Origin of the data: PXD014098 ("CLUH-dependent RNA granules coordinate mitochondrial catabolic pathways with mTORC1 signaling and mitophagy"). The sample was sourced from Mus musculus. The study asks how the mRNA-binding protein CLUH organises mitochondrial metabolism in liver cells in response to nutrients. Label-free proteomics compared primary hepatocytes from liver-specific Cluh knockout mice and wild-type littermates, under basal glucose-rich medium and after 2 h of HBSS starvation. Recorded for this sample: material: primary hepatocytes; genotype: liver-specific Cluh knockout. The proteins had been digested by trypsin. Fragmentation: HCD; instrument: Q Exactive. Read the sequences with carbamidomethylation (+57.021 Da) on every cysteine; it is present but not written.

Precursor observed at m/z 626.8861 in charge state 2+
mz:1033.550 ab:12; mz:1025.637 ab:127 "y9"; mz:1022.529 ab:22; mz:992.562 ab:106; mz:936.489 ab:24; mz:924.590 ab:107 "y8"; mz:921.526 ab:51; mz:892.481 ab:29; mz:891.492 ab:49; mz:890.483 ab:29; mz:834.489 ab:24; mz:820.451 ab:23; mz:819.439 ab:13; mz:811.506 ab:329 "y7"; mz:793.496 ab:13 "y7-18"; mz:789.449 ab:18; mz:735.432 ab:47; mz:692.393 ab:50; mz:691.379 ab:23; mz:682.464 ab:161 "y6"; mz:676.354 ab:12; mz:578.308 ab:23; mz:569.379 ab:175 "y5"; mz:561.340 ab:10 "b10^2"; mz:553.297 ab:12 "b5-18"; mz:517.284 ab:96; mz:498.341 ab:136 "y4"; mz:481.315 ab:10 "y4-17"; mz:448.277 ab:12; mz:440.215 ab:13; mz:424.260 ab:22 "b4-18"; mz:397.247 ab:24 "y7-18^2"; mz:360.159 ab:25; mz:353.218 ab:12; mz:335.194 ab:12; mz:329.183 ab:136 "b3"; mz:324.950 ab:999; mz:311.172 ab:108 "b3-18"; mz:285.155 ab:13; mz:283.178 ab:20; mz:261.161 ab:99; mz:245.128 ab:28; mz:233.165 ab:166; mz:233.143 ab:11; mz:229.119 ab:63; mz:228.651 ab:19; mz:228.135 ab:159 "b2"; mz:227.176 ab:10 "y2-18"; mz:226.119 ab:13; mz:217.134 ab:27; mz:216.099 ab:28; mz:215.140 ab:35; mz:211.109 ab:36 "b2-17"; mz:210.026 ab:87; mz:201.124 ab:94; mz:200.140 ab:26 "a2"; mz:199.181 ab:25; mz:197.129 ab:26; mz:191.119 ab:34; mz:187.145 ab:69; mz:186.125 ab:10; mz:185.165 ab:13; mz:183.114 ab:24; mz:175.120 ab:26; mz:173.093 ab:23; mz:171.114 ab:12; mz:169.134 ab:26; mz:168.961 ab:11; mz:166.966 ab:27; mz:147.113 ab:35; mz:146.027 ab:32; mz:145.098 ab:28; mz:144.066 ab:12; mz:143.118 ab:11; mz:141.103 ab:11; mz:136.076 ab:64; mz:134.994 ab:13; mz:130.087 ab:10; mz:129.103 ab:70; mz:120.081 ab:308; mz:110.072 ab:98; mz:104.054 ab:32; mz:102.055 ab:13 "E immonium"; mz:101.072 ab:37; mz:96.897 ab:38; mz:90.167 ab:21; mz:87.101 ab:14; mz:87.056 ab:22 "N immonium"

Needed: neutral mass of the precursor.
Take the m/z, subtract 1.00728, multiply what remains by 2, and you get 1251.758 Da.

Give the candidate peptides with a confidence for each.
INTIEIAPRLL
Confidence: secure
Probable second peptide in the scan: FLASVSTVLTSK, 2+, precursor 626.86. Ions: 147.113 [y1] | 261.161 [b2] | 335.194 [y3] | 448.277 [y4] | 735.432 [y7] | 921.526 [y9] | 992.562 [y10]